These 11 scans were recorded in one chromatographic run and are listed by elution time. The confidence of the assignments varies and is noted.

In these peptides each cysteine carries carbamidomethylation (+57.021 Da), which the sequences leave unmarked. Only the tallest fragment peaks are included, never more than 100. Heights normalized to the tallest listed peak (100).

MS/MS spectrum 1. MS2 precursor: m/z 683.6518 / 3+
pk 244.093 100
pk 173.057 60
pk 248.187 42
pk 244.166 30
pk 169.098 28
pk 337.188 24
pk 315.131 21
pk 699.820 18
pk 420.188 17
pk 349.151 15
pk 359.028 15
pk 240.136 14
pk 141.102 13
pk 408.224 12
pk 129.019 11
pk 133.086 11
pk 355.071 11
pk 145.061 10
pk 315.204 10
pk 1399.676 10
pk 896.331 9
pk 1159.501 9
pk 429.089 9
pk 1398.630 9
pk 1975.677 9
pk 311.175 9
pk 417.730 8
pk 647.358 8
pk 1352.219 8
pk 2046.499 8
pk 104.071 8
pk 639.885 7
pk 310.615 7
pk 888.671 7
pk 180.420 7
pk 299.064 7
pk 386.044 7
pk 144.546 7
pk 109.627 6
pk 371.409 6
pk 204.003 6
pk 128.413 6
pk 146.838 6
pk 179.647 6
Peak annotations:
244.17 → y2 +PK
315.20 → y3 +A
1159.50 → y11
1398.63 → y14 +PAA
699.82 → y14++
173.06 → b1 +(carb)-E
244.09 → b2 +A
315.13 → b3 +A
145.06 → a1
141.10 → int. AP-CO
169.10 → int. AP
240.14 → int. AAP
311.18 → int. AAPA
337.19 → int. APAP
408.22 → int. PAPAA
Match: (carb)-EAAPAPAPAAADDDEEVAAPK
Chance of being right: 0.40
Neutral mass: 2047.934 Da

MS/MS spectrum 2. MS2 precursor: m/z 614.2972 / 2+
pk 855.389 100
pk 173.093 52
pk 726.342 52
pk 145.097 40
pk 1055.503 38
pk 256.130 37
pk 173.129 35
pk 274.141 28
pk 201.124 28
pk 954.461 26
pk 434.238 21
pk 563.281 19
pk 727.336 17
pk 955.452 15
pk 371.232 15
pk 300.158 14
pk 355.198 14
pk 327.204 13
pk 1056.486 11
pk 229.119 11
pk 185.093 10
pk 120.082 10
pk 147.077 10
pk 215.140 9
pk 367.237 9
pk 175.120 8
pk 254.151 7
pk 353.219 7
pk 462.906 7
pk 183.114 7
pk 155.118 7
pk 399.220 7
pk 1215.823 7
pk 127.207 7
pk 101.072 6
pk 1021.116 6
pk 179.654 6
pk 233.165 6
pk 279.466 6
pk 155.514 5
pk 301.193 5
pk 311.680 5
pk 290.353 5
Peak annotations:
175.12 → y1 +R
434.24 → y4 +TSA
563.28 → y5 +E
726.34 → y6 +Y
855.39 → y7 +E
954.46 → y8 +V
1055.50 → y9 +T
173.09 → b2 +TA
274.14 → b3 +T
256.13 → b3-H2O
355.20 → b4-H2O
145.10 → a2
173.13 → int. TV-CO
183.11 → int. TV-H2O
201.12 → int. TV
229.12 → int. VE
Match: TATVEYETSAR
Chance of being right: 0.99
Explained intensity: 69%
Neutral mass: 1226.580 Da
Specificity: one end was not made by the enzyme
Residues the ladder does not order: T1-A2, T8-A10

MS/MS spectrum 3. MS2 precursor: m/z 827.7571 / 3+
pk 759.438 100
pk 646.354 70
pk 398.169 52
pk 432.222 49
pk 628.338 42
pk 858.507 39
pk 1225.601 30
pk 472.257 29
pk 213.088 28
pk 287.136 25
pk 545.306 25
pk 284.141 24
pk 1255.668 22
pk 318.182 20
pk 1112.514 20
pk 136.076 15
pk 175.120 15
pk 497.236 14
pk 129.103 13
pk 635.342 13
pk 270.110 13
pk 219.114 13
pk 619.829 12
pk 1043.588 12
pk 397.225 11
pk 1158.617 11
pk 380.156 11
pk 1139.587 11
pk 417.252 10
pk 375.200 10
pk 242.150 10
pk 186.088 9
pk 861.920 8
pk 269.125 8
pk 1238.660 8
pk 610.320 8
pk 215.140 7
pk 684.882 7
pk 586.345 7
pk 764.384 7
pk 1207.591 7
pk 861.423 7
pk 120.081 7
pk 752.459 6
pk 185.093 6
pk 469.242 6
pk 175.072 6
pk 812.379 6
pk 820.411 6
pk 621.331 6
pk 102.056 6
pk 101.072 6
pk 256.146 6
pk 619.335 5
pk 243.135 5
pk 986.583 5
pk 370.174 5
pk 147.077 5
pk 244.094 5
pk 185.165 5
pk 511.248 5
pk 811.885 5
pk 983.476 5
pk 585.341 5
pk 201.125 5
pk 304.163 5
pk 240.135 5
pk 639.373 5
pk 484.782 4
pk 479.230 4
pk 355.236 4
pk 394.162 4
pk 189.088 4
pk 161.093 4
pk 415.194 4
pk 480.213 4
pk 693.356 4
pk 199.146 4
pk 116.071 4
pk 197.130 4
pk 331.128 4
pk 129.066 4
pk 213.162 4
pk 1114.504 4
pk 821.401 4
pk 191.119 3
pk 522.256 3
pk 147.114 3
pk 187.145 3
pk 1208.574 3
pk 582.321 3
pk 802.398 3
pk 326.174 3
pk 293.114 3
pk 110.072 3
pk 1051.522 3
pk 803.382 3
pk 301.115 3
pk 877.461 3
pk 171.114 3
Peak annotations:
175.12 → y1 +R
304.16 → y2 +E
375.20 → y3 +A
432.22 → y4 +G
545.31 → y5 +I
646.35 → y6 +T
759.44 → y7 +I
858.51 → y8 +V
1043.59 → y10 +GQ
1158.62 → y11 +D
1255.67 → y12 +P
628.34 → y12++
684.88 → y13++ +L
175.07 → b2 +SS
820.41 → b8
983.48 → b9 +Y
1112.51 → b10 +E
1225.60 → b11 +L
811.89 → b15++
861.42 → b16++ +V
287.14 → y2-NH3
415.19 → y4-NH3
484.78 → y9-H2O++
619.34 → y12-H2O++
619.83 → y12-NH3++
244.09 → b3-H2O
331.13 → b4-H2O
802.40 → b8-H2O
803.38 → b8-NH3
1207.59 → b11-H2O
1208.57 → b11-NH3
147.08 → a2
129.07 → int. GA
171.11 → int. IG
185.09 → int. PD-CO
185.17 → int. VI-CO
186.09 → int. GQ
187.15 → int. IT-CO
197.13 → int. IT-H2O
201.13 → int. SL
213.09 → int. PD
213.16 → int. VI
215.14 → int. IT
242.15 → int. IGA
243.14 → int. LE
270.11 → int. PDG
293.11 → int. YE
301.12 → int. DGQ
326.17 → int. LPD
394.16 → int. TYE
398.17 → int. PDGQ
497.24 → int. PDGQV
522.26 → int. EKTY
610.32 → int. PDGQVI
101.07 → immonium Q
102.06 → immonium E
136.08 → immonium Y
812.38 → b15++ iso1
861.92 → b16++ iso1
Match: SSSSLEKTYELPDGQVITIGAER selected as M+1
Chance of being right: 0.98
Explained intensity: 73%
Neutral mass: 2480.249 Da (M+1 peak)
Residues the ladder does not order: S3-T8, G14-Q15

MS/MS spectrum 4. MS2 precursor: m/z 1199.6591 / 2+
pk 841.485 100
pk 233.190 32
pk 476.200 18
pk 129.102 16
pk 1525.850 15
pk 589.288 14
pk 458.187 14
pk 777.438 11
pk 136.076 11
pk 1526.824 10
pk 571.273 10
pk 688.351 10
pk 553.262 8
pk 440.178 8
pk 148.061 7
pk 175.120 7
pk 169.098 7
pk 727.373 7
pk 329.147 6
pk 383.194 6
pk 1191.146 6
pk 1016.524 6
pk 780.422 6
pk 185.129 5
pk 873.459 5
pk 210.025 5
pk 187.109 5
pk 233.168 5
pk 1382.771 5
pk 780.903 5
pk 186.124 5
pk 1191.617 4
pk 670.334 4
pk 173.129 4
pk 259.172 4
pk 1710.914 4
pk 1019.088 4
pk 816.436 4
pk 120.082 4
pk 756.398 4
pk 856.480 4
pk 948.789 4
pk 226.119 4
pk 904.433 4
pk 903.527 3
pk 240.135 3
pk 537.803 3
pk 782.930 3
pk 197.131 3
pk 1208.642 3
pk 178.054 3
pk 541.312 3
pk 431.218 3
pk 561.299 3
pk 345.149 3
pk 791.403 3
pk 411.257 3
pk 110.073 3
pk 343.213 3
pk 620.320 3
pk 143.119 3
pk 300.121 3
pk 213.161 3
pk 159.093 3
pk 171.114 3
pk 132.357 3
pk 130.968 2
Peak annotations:
148.06 → y1 +E
816.44 → y8
1016.52 → y10 +AE
1525.85 → y15
476.20 → b5
589.29 → b6 +I
688.35 → b7 +V
873.46 → b9 +GK
1382.77 → b14
329.15 → b4-H2O
458.19 → b5-H2O
571.27 → b6-H2O
670.33 → b7-H2O
727.37 → b8-H2O
782.93 → b16-H2O++
903.53 → b18-H2O++
1191.15 → precursor-NH3++
411.26 → int. PTVL
Match: SASTEIVGKPTVLVAEKLGEAGLE
Chance of being right: 0.90
Explained intensity: 28%
Neutral mass: 2397.304 Da
Specificity: one end was not made by the enzyme
Residues the ladder does not order: S1-E5, G8-K9, P10-V14, A15-E16, K17-L23

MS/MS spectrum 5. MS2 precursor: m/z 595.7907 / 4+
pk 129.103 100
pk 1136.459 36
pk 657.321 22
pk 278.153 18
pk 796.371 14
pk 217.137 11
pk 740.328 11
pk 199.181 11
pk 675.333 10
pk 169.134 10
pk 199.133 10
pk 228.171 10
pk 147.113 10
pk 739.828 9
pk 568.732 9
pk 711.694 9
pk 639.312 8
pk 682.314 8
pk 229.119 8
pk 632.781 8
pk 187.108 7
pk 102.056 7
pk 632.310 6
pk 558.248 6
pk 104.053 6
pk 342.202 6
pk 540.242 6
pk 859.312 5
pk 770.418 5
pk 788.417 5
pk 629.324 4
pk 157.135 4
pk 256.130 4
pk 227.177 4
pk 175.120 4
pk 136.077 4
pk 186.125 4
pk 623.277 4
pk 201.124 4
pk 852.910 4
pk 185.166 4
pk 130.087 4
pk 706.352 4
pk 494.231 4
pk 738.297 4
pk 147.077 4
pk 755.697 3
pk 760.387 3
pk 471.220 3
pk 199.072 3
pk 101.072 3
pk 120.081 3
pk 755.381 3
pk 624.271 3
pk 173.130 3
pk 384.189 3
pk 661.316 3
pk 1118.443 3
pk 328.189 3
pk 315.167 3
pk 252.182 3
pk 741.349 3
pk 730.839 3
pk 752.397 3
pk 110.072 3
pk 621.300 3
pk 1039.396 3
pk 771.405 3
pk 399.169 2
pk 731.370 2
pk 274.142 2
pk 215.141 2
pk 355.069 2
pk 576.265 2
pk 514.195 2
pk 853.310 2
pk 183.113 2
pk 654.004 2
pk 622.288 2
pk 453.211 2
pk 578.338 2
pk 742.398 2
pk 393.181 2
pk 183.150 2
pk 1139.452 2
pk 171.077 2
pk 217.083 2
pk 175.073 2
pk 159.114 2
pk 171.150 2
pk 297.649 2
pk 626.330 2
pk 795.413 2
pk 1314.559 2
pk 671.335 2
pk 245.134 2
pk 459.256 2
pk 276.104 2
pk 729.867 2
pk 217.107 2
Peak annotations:
147.11 → y1 +K
278.15 → y2 +M
393.18 → y3 +D
494.23 → y4 +T
623.28 → y5 +E
738.30 → y6 +D
1039.40 → y8 +WD
1136.46 → y9 +P
568.73 → y9++
632.78 → y10++ +K
682.31 → y11++ +V
739.83 → y12++ +D
796.37 → y13++ +L
852.91 → y14++ +L
217.08 → b2 +ES
576.27 → b6
675.33 → b7 +V
788.42 → b8 +L
129.10 → y1-H2O
130.09 → y1-NH3
1118.44 → y9-H2O
624.27 → y10-NH3++
199.07 → b2-H2O
384.19 → b4-H2O
471.22 → b5-H2O
558.25 → b6-H2O
657.32 → b7-H2O
102.06 → a1
256.13 → int. SSV-H2O
274.14 → int. SSV
328.19 → int. LDV
342.20 → int. LLD
399.17 → int. PWD
514.20 → int. PWDD
104.05 → immonium M
740.33 → y12++ iso1
Match: ESGKSSVLLDVKPWDDETDMK selected as M+1
Chance of being right: 0.99
Explained intensity: 58%
Neutral mass: 2379.134 Da (M+1 peak)
Residues the ladder does not order: E1-S2, G3-S6, W14-D15

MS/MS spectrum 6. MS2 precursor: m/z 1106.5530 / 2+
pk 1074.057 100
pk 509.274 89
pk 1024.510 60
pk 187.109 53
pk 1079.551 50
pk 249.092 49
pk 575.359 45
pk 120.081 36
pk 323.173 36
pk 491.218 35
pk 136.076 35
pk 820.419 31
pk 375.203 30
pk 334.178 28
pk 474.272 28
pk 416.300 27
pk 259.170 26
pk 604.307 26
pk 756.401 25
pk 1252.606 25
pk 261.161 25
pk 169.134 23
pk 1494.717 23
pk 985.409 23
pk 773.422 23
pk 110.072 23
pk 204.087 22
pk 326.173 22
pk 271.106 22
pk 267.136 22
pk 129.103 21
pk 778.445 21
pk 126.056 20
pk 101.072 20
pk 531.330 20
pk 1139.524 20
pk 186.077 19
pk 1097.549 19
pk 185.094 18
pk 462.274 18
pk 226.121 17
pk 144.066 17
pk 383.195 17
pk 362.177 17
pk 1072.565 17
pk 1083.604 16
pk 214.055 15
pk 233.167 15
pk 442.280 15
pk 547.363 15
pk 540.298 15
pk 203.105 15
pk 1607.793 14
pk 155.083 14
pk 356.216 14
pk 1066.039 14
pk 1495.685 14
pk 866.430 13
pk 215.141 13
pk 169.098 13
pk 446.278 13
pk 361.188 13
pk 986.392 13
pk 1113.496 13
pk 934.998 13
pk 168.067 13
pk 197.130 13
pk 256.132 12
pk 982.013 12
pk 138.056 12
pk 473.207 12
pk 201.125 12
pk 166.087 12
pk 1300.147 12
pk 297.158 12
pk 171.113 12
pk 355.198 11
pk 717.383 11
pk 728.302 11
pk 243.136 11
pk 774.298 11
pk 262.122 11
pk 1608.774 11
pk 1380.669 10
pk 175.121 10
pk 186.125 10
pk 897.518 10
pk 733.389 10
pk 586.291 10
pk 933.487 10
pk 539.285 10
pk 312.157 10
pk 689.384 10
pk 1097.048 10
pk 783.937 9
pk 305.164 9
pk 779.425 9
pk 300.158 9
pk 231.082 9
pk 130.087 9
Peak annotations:
416.30 → y3 +RIK
531.33 → y4 +D
733.39 → y6 +SD
820.42 → y7 +S
1024.51 → y9 +GF
1139.52 → y10 +D
1252.61 → y11 +L
1380.67 → y12 +Q
1494.72 → y13 +N
1607.79 → y14 +L
982.01 → y17++ +LEL
249.09 → b2 +TM(ox)
362.18 → b3 +L
491.22 → b4 +E
604.31 → b5 +L
717.38 → b6 +L
1072.57 → b9 +NQL
129.10 → y1-H2O
130.09 → y1-NH3
185.09 → b2-CH4SO
231.08 → b2-H2O
473.21 → b4-H2O
586.29 → b5-H2O
334.18 → a3
1074.06 → precursor-CH4SO++
1097.05 → precursor-H2O++
1097.55 → precursor-NH3++
356.22 → int. LEL
101.07 → immonium Q
120.08 → immonium F
Match: TM(ox)LELLNQLDGFSSDDRIK selected as M+1
Chance of being right: 0.99
Explained intensity: 36%
Neutral mass: 2211.091 Da (M+1 peak)
Residues the ladder does not order: T1-M2, G11-F12, S14-D15, R17-K19

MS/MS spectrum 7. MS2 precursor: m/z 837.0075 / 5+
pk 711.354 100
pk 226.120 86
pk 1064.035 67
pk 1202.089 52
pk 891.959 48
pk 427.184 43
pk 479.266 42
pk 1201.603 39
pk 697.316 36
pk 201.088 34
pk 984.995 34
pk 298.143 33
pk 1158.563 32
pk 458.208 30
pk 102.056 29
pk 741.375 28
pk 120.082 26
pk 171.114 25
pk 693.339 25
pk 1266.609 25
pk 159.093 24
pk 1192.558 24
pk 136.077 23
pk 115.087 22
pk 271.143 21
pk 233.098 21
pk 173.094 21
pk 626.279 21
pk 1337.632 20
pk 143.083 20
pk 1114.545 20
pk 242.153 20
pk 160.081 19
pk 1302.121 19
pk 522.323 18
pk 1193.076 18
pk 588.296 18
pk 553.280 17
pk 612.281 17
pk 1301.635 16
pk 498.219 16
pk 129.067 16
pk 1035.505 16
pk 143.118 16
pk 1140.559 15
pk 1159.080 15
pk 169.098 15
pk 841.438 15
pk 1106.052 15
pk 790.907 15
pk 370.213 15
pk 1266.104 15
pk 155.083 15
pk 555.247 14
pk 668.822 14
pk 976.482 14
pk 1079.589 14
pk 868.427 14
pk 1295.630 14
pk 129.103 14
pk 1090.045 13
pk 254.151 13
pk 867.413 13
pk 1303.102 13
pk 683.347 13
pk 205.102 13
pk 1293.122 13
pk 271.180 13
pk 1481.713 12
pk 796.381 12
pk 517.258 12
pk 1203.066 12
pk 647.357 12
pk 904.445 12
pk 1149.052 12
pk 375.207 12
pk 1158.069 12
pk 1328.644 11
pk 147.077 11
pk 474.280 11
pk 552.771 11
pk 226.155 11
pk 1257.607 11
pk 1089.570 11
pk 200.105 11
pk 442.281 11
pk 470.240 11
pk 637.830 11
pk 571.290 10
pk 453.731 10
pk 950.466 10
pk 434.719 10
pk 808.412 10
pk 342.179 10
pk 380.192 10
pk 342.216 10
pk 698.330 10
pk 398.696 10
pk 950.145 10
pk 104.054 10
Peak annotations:
1079.59 → y9
1481.71 → y12 +WTD
741.38 → y12++
790.91 → y13++ +V
841.44 → y14++ +T
891.96 → y15++ +T
985.00 → y16++ +W
1035.51 → y17++ +T
1064.04 → y18++ +G
1114.55 → y19++ +T
1158.07 → y20++ +S
1201.60 → y21++ +S
1266.10 → y22++ +E
1301.64 → y23++ +A
233.10 → b2 +MT
458.21 → b4 +PQ
612.28 → b6 +PG
711.35 → b7 +V
808.41 → b8 +P
129.10 → y1-H2O
147.08 → y2-NH3++
976.48 → y16-NH3++
1106.05 → y19-NH3++
1149.05 → y20-H2O++
1192.56 → y21-H2O++
1193.08 → y21-NH3++
1257.61 → y22-NH3++
1293.12 → y23-NH3++
1328.64 → y24-NH3++
693.34 → b7-H2O
205.10 → a2
200.11 → int. AGA
254.15 → int. PGV
271.14 → int. AGAA
298.14 → int. PAE
380.19 → int. PQPG
427.18 → int. PAEE
479.27 → int. PQPGV
498.22 → int. PAEEA
102.06 → immonium E
104.05 → immonium M
136.08 → immonium Y
159.09 → immonium W
1158.56 → y20++ iso1
1266.61 → y22++ iso1
Match: MTPQPGVPAEEAGAAVAAESSTGTWTTVWTDGLTNLDRYK selected as M+2
Chance of being right: 0.90
Explained intensity: 53%
Neutral mass: 4180.001 Da (M+2 peak)
Residues the ladder does not order: M1-T2, P3-Q4, P5-G6, A9-A17, W29-D31, G32-K40

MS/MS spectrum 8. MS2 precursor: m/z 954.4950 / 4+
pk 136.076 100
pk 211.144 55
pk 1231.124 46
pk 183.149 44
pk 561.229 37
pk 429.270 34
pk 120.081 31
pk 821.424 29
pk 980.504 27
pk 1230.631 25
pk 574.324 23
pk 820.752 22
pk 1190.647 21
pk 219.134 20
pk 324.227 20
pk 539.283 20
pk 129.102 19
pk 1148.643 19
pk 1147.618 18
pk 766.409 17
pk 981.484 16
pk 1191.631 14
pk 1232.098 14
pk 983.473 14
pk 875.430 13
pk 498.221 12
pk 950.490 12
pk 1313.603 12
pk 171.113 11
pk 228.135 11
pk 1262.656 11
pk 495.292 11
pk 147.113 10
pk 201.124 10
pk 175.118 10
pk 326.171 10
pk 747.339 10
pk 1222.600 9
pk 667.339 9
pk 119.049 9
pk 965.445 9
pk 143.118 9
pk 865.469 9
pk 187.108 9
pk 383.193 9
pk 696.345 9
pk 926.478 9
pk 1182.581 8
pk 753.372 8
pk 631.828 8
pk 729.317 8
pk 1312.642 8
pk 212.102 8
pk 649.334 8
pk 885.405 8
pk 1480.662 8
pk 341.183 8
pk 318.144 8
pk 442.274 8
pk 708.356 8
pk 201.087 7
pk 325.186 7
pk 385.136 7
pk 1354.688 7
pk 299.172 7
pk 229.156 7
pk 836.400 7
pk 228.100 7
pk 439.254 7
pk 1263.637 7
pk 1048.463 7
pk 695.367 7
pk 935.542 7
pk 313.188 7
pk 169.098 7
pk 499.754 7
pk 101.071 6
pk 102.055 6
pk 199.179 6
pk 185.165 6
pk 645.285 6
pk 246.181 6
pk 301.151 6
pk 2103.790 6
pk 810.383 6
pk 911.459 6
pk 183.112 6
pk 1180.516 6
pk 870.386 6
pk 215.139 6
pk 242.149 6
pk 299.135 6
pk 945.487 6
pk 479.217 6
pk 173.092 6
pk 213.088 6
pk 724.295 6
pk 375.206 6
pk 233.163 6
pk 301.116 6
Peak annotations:
147.11 → y1 +K
246.18 → y2 +V
935.54 → y8
1147.62 → y10 +PD
574.32 → y10++
1262.66 → y11 +D
631.83 → y11++
696.35 → y12++ +E
950.49 → y17++
1230.63 → y23++
820.75 → y23+++
983.47 → y27+++
911.46 → y35++++
171.11 → b2 +VA
228.14 → b3 +G
495.29 → b6 +GPL
667.34 → b8 +GD
766.41 → b9 +V
865.47 → b10 +V
980.50 → b11 +D
1190.65 → b13 +PI
129.10 → y1-H2O
229.16 → y2-NH3
649.33 → b8-H2O
143.12 → a2
212.10 → int. GGP
299.14 → int. PGGS
299.17 → int. NLA
318.14 → int. YPG
325.19 → int. PLN
326.17 → int. DPI
383.19 → int. PLGD
561.23 → int. PGGSFD
102.06 → immonium E
120.08 → immonium F
136.08 → immonium Y
1231.12 → y23++ iso1
Match: VAGGPLGDVVDPIYPGGSFDPLNLAEDPDTFAELKVK selected as M+2
Chance of being right: 0.60
Runners-up: VAGGPLGDVVDPIYPGGSFDPLN(deam)LAEDPDTFAELKVK selected as M+1 (0.30)
Neutral mass: 3813.951 Da (M+2 peak)

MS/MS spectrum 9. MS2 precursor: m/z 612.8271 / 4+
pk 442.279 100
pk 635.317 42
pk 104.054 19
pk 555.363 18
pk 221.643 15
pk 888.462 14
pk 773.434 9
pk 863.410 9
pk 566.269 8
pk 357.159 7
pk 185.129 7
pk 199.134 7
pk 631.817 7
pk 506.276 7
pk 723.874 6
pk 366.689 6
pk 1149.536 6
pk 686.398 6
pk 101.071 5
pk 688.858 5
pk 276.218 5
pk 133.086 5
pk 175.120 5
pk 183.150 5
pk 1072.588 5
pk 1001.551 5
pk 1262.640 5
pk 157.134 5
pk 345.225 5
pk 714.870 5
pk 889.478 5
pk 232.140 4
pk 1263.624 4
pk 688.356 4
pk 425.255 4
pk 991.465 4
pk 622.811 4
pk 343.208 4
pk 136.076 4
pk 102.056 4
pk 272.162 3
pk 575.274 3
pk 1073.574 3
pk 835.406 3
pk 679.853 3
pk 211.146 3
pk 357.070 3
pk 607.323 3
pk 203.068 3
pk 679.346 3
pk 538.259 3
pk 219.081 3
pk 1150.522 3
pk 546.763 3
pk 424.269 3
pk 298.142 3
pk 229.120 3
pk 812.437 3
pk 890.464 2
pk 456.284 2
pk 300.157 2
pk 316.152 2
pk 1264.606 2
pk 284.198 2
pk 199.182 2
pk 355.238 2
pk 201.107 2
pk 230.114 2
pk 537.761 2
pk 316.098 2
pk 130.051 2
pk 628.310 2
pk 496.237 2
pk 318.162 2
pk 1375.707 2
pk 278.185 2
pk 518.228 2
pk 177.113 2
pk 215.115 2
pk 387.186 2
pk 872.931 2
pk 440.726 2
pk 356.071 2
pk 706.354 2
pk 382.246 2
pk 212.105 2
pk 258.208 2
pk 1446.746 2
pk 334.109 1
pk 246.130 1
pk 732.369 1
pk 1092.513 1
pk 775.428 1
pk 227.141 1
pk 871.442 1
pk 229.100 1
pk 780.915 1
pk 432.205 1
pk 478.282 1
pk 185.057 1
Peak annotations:
175.12 → y1 +R
232.14 → y2 +G
345.23 → y3 +I
442.28 → y4 +P
221.64 → y4++
555.36 → y5 +I
278.19 → y5++
686.40 → y6 +M
773.43 → y7 +S
888.46 → y8 +D
1001.55 → y9 +I
1072.59 → y10 +A
343.21 → b3 +RSV
506.28 → b4 +Y
635.32 → b5 +E
318.16 → b5++
732.37 → b6 +P
366.69 → b6++
863.41 → b7 +M
432.21 → b7++
991.47 → b8 +Q
496.24 → b8++
1092.51 → b9 +T
546.76 → b9++
1149.54 → b10 +G
575.27 → b10++
1262.64 → b11 +L
631.82 → b11++
1375.71 → b12 +I
688.36 → b12++
1446.75 → b13 +A
723.87 → b13++
215.12 → y2-NH3
424.27 → y4-H2O
425.26 → y4-NH3
871.44 → y8-NH3
537.76 → b9-H2O++
566.27 → b10-H2O++
622.81 → b11-H2O++
679.35 → b12-H2O++
679.85 → b12-NH3++
714.87 → b13-H2O++
872.93 → b16-NH3++
478.28 → a4
607.32 → a5
157.13 → int. IA-CO
183.15 → int. IP-CO
185.06 → int. DS-H2O
185.13 → int. IA
201.11 → int. PM-CO
203.07 → int. DS
211.15 → int. IP
212.11 → int. QT-H2O
219.08 → int. SM
229.10 → int. PM
229.12 → int. ID
230.11 → int. QT
272.16 → int. TGL
284.20 → int. GLI
298.14 → int. IDS-H2O
300.16 → int. AID
316.10 → int. DSM-H2O
316.15 → int. IDS
334.11 → int. DSM
357.16 → int. PMQ
387.19 → int. AIDS
628.31 → int. PMQTGL
101.07 → immonium Q
102.06 → immonium E
104.05 → immonium M
136.08 → immonium Y
538.26 → b9-H2O++ iso1
688.86 → b12++ iso1
Match: RSVYEPMQTGLIAIDSMIPIGR selected as M+1
Chance of being right: 0.99
Explained intensity: 86%
Neutral mass: 2447.279 Da (M+1 peak)
Residues the ladder does not order: R1-V3

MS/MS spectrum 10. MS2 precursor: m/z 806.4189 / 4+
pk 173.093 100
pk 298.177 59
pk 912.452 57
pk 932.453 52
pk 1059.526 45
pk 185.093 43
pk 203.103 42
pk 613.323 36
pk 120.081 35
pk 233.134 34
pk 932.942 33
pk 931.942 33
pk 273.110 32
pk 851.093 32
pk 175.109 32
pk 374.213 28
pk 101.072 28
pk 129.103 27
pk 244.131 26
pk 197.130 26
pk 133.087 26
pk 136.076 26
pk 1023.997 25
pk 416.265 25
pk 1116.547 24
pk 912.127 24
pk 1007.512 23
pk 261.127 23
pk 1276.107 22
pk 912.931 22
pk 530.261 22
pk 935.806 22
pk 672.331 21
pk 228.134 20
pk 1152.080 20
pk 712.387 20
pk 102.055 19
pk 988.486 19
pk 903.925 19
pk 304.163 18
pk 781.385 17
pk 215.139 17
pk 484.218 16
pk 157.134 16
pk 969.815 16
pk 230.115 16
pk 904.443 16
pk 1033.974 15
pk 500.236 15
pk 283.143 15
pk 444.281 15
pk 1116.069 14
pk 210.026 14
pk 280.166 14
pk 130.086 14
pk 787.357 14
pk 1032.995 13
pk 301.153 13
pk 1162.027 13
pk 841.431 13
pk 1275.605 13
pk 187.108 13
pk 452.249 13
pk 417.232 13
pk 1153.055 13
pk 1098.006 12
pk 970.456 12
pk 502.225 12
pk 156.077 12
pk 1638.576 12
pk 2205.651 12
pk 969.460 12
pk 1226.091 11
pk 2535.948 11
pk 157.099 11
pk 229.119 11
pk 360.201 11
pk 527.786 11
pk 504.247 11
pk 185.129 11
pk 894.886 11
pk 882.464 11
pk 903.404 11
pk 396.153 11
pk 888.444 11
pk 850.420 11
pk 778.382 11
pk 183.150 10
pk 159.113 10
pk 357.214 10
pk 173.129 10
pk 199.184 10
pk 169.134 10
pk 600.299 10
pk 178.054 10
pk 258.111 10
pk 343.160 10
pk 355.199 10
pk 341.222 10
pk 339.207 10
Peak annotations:
304.16 → y2 +ER
530.26 → y4 +PE
301.15 → y5++ +A
672.33 → y6 +A
787.36 → y7 +D
931.94 → y18++
988.49 → y19++ +I
1024.00 → y20++ +A
1059.53 → y21++ +A
1116.07 → y22++ +L
1275.61 → y25++ +TM(ox)A
888.44 → y26+++ +L
912.13 → y27+++ +A
935.81 → y28+++ +A
203.10 → b2 +TT
417.23 → b4 +LT
185.09 → b2-H2O
298.18 → b3-H2O
175.11 → a2
228.13 → int. IGG
244.13 → int. TAA
258.11 → int. DAA
357.21 → int. LTAA
102.06 → immonium E
136.08 → immonium Y
1276.11 → y25++ iso1
Match: TTLTAALTM(ox)ALAAIGGGAGKKYEDIDAAPEER selected as M+1
Chance of being right: 0.90
Explained intensity: 31%
Neutral mass: 3221.646 Da (M+1 peak)
Residues the ladder does not order: L3-T4, T8-A10, G15-I25, P29-E30, E31-R32

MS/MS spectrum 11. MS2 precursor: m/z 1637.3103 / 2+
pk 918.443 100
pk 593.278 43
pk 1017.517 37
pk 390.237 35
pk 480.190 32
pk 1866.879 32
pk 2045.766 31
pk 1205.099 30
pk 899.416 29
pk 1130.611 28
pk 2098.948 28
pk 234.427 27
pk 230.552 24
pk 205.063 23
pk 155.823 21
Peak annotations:
390.24 → y4
918.44 → y9
1017.52 → y10 +V
1130.61 → y11 +L
480.19 → b4
593.28 → b5 +I
Match: GFQM(ox)ILSGELDSLPEQAFYLVGNIDEATAK selected as M+1
Chance of being right: 0.60
Neutral mass: 3272.606 Da (M+1 peak)

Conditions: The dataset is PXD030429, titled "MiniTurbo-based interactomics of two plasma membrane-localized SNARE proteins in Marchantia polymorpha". The sample analysed here came from Marchantia polymorpha. The study sets up miniTurbo-based proximity biotin labelling in the liverwort Marchantia polymorpha, using the plasma membrane SNARE proteins MpSYP12A and MpSYP13B as baits. Streptavidin pulldowns are compared with a Myc co-immunoprecipitation approach to identify candidate interactors of each SNARE. Proteins were subjected to digestion with trypsin. How were the spectra acquired? On Q Exactive, using HCD.